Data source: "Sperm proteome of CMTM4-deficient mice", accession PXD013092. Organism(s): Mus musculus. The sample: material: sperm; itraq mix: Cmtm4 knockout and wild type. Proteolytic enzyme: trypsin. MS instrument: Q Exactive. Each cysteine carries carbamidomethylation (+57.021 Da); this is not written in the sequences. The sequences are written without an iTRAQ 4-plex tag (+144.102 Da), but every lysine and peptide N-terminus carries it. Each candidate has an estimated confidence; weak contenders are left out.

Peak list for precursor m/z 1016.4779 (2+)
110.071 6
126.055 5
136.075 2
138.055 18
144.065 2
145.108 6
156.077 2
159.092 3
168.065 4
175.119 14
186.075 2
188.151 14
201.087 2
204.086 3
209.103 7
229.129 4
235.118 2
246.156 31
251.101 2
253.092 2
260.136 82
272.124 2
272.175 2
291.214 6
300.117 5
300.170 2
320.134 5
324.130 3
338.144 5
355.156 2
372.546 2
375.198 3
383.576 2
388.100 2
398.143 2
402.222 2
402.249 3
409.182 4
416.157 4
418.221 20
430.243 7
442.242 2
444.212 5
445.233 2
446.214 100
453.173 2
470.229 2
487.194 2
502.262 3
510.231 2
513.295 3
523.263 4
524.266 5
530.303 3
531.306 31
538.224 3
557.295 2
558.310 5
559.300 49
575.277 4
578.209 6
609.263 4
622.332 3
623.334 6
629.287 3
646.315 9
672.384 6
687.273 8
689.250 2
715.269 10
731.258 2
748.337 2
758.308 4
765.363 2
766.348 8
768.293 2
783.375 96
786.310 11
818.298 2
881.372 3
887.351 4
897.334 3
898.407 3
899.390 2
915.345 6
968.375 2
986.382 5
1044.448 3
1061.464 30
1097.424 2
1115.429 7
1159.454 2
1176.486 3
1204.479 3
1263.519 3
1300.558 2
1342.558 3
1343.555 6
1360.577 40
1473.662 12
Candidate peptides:
* DWILPSDYDHAEAEAR	99%
Modified residues: only the fixed ones | Precursor mass error: -2.1 ppm | Bond coverage: 14 of 15 | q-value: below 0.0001 | Species: Mus musculus | Observed mass: 2030.941 Da
Explained peaks:
* 175.12 = y1
* 246.16 = y2
* 375.20 = y3
* 575.28 = y5
* 646.32 = y6
* 783.38 = y7
* 898.41 = y8
* 1061.46 = y9
* 1176.49 = y10
* 1263.52 = y11
* 1360.58 = y12
* 1473.66 = y13
* 260.14 = b1
* 446.21 = b2
* 559.30 = b3
* 672.38 = b4
* 229.13 = y2-NH3
* 629.29 = y6-NH3
* 765.36 = y7-H2O
* 766.35 = y7-NH3
* 881.37 = y8-NH3
* 1159.45 = y10-NH3
* 1342.56 = y12-H2O
* 1343.56 = y12-NH3
* 418.22 = a2
* 531.31 = a3
* 201.09 = internal-AE
* 209.10 = internal-HA
* 253.09 = internal-DH
* 272.12 = internal-AEA
* 272.18 = internal-WI-CO
* 300.12 = internal-PSD
* 300.17 = internal-WI
* 320.13 = internal-HAE-H2O
* 324.13 = internal-DHA
* 338.14 = internal-HAE
* 409.18 = internal-HAEA
* 416.16 = internal-YDH
* 453.17 = internal-DHAE
* 487.19 = internal-YDHA
* 578.21 = internal-PSDYD
* 715.27 = internal-PSDYDH
* 110.07 = immonium H
* 136.08 = immonium Y
* 159.09 = immonium W
* 145.11 = whole tag